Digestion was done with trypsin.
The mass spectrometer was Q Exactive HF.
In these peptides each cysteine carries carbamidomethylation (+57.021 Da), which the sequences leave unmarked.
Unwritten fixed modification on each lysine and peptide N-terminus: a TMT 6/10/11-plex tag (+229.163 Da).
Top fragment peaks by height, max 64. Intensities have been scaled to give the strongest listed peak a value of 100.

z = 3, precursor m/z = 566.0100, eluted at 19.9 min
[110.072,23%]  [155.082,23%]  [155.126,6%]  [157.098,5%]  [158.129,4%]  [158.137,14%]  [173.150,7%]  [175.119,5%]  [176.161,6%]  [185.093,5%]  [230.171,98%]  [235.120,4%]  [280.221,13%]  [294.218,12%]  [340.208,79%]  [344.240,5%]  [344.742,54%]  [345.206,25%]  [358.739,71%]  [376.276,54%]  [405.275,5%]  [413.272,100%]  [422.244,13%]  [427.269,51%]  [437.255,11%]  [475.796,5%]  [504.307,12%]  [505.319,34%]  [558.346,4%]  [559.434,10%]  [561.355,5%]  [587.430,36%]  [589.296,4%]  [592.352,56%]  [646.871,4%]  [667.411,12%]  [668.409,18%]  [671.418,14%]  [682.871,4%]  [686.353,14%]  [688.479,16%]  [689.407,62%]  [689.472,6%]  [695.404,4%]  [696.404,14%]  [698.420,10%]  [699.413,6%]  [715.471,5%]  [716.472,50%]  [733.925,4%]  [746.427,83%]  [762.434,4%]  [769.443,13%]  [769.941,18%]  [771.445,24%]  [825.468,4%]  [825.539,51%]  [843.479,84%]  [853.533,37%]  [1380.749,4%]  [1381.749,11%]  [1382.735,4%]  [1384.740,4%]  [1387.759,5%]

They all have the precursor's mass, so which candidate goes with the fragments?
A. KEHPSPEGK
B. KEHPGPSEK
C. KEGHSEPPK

Selected: B, KEHPGPSEK.

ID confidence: very strong
Peak assignments: immonium H = 110.072; PG internal = 155.082; PS-CO internal = 157.098; PS internal = 185.093; tag ion = 230.171; HP internal = 235.120; b1++ = 294.218; y4++ = 345.206; b2++ = 358.739; y1 = 376.276; y6++ = 422.244; b3++ = 427.269; b4++ = 475.796; b5++ = 504.307; y2 = 505.319; a1 = 559.434; b1 = 587.430; y3 = 592.352; a2 = 688.479; y4 = 689.407; b2 = 716.472; y5 = 746.427; y6-H2O = 825.468; a3 = 825.539; y6 = 843.479; b3 = 853.533